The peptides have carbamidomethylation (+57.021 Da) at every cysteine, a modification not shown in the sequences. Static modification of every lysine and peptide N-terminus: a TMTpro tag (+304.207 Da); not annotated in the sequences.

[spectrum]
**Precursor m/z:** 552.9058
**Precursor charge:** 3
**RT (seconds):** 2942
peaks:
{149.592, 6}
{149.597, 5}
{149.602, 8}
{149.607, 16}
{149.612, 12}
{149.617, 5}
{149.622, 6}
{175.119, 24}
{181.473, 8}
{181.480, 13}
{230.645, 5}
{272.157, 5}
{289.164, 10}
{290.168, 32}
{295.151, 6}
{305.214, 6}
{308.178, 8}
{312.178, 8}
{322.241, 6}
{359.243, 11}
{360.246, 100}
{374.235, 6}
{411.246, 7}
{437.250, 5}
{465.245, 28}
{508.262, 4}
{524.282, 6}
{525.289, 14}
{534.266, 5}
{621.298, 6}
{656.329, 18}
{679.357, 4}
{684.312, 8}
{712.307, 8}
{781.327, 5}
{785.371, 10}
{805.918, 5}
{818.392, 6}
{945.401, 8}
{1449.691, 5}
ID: CSCCEMNVHR (prob. 99%)
Explained intensity: 36%
Neutral mass: 1655.696 Da
Residues whose order the peaks leave open: S2-C3
Annotation: 175.119 [y1]; 295.151 [y2-NH3]; 305.214 [intact tag]; 312.178 [y2]; 411.246 [y3]; 437.250 [a1]; 465.245 [b1]; 508.262 [y4-NH3]; 524.282 [a2]; 525.289 [y4]; 534.266 [b2-H2O]; 656.329 [y5]; 684.312 [a3]; 712.307 [b3]; 785.371 [y6]; 945.401 [y7]

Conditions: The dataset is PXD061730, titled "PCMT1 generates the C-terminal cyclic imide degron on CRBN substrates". The study covers Homo sapiens and Mus musculus. Conditions of this sample: run type: fraction series; material: hippocampus; tmt channels: wild type and Crbn knockout mice (4 each); fraction: 14. Enzymatic digestion was performed using trypsin. The spectra come from Orbitrap Eclipse, and fragmentation was by HCD.